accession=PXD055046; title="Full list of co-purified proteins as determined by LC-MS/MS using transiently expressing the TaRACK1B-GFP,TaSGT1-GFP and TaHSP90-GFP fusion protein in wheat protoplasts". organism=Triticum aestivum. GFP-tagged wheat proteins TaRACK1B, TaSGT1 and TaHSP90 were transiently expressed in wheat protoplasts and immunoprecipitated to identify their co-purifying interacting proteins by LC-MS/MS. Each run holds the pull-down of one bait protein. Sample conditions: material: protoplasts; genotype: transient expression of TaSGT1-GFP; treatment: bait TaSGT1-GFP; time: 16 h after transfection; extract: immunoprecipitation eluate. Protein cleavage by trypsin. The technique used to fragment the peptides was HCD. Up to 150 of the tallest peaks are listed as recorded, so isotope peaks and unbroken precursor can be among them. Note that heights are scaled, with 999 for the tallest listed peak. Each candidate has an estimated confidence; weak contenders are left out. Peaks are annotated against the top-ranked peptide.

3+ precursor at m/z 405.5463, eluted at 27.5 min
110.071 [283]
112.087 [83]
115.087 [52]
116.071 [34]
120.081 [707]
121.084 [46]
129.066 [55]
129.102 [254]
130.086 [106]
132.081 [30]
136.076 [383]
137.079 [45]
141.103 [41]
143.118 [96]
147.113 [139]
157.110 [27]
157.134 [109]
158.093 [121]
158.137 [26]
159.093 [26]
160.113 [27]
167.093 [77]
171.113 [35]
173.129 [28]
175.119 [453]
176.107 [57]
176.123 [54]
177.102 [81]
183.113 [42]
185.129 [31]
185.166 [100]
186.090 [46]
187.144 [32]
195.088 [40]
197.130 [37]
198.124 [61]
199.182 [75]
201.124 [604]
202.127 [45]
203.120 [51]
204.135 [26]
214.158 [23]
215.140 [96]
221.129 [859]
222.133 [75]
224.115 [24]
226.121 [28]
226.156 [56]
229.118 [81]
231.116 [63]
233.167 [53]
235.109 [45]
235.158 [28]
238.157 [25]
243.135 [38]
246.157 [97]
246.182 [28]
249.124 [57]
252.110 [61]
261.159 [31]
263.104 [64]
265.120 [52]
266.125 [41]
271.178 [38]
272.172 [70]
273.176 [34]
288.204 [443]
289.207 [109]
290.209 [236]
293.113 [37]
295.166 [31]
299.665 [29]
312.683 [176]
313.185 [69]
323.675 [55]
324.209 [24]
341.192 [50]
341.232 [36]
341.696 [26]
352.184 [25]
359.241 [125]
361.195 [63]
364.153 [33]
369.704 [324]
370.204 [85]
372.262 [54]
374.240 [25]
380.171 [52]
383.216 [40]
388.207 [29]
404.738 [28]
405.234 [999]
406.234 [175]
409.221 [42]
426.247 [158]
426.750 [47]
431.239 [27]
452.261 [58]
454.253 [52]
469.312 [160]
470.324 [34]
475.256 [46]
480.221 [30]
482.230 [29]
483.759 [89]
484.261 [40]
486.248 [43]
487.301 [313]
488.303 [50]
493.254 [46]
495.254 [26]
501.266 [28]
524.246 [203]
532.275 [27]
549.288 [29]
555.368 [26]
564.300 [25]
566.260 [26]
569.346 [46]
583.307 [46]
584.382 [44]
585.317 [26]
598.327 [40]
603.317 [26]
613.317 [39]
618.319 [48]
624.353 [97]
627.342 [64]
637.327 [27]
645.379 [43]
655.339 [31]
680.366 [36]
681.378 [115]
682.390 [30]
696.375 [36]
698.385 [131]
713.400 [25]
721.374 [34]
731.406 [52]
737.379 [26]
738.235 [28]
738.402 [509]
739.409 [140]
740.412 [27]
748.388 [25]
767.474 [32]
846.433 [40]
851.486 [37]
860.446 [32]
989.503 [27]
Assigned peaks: 175.119: y1 +R | 246.157: y2 +A | 359.241: y3 +I | 487.301: y4 +Q | 624.353: y5 +H | 312.683: y5 2+ | 681.378: y6 +G | 341.192: y6 2+ | 738.402: y7 +G | 369.704: y7 2+ | 851.486: y8 +L | 426.247: y8 2+ | 483.759: y9 2+ +D | 249.124: b2 +TF | 364.153: b3 +D | 157.110: y1-H2O | 158.093: y1-NH3 | 341.232: y3-H2O | 721.374: y7-NH3 | 361.195: y7-NH3 2+ | 231.116: b2-H2O | 221.129: a2 | 143.118: int. LG-CO | 157.134: int. IA-CO | 167.093: int. GH-CO | 171.113: int. LG | 185.129: int. IA | 195.088: int. GH | 201.124: int. DL-CO | 229.118: int. DL | 235.109: int. FD-CO | 252.110: int. GGH | 263.104: int. FD | 266.125: int. HQ | 313.185: int. QIA | 380.171: int. GGHQ | 110.071: H immonium | 112.087: R-NH3 immonium | 120.081: F immonium | 121.084: F immonium isotope | 158.137: int. IA-CO isotope | 176.123: y1 isotope | 202.127: int. DL-CO isotope | 222.133: a2 isotope | 341.696: y6 2+ isotope | 370.204: y7 2+ isotope | 426.750: y8 2+ isotope | 484.261: y9 2+ isotope | 488.303: y4 isotope | 739.409: y7 isotope | 740.412: y7 2nd isotope
Sequences that fit:
  TFDLGGHQIAR	0.99
PTMs: none
Monoisotopic mass: 1213.6204 Da
Error: -2.7 ppm
Explained intensity: 51%
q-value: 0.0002
Observed mass: 1213.617 Da
Residues whose order the peaks leave open: T1-F2